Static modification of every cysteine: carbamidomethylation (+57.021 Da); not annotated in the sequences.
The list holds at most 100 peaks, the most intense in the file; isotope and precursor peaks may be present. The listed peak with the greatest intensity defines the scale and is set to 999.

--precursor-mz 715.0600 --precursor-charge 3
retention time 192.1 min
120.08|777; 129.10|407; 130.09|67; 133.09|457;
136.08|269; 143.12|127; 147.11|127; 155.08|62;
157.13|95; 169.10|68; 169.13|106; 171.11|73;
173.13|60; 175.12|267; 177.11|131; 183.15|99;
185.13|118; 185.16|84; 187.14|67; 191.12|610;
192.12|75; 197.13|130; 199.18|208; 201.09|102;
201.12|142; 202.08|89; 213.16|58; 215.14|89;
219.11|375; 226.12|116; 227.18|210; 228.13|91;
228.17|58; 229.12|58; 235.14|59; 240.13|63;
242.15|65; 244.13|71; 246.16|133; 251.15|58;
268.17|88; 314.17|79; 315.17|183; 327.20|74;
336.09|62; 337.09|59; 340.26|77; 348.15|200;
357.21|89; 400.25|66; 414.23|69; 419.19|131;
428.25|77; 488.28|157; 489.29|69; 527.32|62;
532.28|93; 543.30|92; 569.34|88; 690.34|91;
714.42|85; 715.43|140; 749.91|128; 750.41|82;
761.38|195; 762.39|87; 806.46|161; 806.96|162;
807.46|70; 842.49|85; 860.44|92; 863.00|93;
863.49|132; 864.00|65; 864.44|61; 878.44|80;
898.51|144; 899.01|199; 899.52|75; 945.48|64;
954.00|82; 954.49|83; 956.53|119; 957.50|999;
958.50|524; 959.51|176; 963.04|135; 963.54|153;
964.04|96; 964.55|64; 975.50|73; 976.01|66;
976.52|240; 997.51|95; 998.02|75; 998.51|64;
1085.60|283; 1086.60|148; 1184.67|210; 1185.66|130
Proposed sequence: AFEALLSNIVKPVASDIQ(deam)AR (prob. 99%)
Modified residues: deamidation on Q18
Molecular formula: C96H159N25O30
Monoisotopic mass: 2142.1685 Da
Mass error: -4.8 ppm
Backbone bonds with an ion: 14 of 19
Protein match: Fibronectin type-III domain-containing protein 3A (FNDC3A, Q9Y2H6)
Residues: 261-280
Protein's organism: Homo sapiens
Precursor neutral mass: 2142.158 Da
Order not fixed by the main ion series: A1-F2, S7-I9, S15-D16, I17-Q18
Annotation: 120.08 -> F immonium, 143.12 -> internal VA-CO, 157.13 -> internal AL-CO, 169.13 -> internal PV-CO, 171.11 -> internal VA, 173.13 -> internal LS-CO, 175.12 -> y1, 185.13 -> internal AL, 185.16 -> internal IV-CO, 191.12 -> a2, 192.12 -> a2 iso1, 197.13 -> internal PV, 199.18 -> internal LL-CO, 201.09 -> internal EA, 201.12 -> internal LS, 202.08 -> internal SN, 213.16 -> internal IV, 219.11 -> b2, 227.18 -> internal LL, 228.13 -> internal NI, 228.17 -> internal VK, 229.12 -> internal DI, 246.16 -> y2, 268.17 -> internal PVA, 314.17 -> internal EAL, 315.17 -> internal LSN, 327.20 -> internal NIV, 348.15 -> b3, 414.23 -> internal SNIV, 419.19 -> b4, 428.25 -> internal LLSN, 488.28 -> y4, 489.29 -> y4 iso1, 532.28 -> b5, 543.30 -> y10++, 690.34 -> y6, 749.91 -> y14++, 750.41 -> y14++ iso1, 761.38 -> y7, 762.39 -> y7 iso1, 806.46 -> y15++, 806.96 -> y15++ iso1, 807.46 -> y15++ iso2, 860.44 -> y8, 863.00 -> y16++, 863.49 -> y16++ iso1, 864.00 -> y16++ iso2, 898.51 -> y17++, 899.01 -> y17++ iso1, 899.52 -> y17++ iso2, 957.50 -> y9, 958.50 -> y9 iso1, 959.51 -> y9 iso2, 963.04 -> y18++, 963.54 -> y18++ iso1, 964.04 -> y18++ iso2, 976.52 -> b19-NH3++, 1085.60 -> y10, 1086.60 -> y10 iso1, 1184.67 -> y11

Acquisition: Sample organism: Homo sapiens. Conditions of this sample: run type: fraction series; strain: HEK293; material: cells; dose: 250 µg peptide; fraction: 05. For digestion, trypsin was used. The fragmentation method was HCD.